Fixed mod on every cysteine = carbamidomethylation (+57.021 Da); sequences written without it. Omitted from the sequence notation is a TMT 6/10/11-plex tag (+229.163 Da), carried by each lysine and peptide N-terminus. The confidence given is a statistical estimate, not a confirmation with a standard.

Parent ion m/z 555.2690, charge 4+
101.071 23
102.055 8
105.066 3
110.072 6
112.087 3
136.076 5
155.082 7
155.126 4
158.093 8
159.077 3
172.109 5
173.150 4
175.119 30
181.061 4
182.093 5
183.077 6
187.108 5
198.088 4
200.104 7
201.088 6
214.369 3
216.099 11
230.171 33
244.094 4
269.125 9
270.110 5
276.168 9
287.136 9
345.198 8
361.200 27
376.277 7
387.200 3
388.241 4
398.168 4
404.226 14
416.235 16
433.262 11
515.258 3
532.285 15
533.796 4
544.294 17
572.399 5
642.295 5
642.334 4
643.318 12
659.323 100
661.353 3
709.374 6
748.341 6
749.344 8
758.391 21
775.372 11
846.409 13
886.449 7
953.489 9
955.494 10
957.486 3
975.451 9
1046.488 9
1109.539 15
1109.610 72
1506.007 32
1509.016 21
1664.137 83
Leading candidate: DAQDVQASQAEADQQQTR
Posterior probability: 0.99
Mods: only the fixed ones
Bonds covered: 15 of 17
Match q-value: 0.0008
Species: Homo sapiens
Interpreted peaks: 175.119 is y1+, 276.168 is y2+, 404.226 is y3+, 532.285 is y4+, 775.372 is y6+, 846.409 is y7+, 975.451 is y8+, 1046.488 is y9+, 345.198 is b1+, 416.235 is b2+, 544.294 is b3+, 659.323 is b4+, 758.391 is b5+, 886.449 is b6+, 957.486 is b7+, 158.093 is y1-NH3+, 387.200 is y3-NH3+, 515.258 is y4-NH3+, 642.334 is y5-H2O+, 643.318 is y5-NH3+, 642.295 is b4-NH3+, 388.241 is a2+, 1109.539 is prec++, 269.125 is int QAS-H2O, 287.136 is int QAS, 101.071 is Imm-Q, 102.055 is Imm-E, 112.087 is Imm-R-NH3, 230.171 is whole tag

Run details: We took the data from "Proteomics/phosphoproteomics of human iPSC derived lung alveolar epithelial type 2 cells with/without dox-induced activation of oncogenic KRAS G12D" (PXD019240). Source species: Homo sapiens. The proteins had been digested by trypsin. Spectra were acquired on Q Exactive HF-X. Peaks come from MaxQuant's processed lists, in which most multiply charged fragments are given as 1+.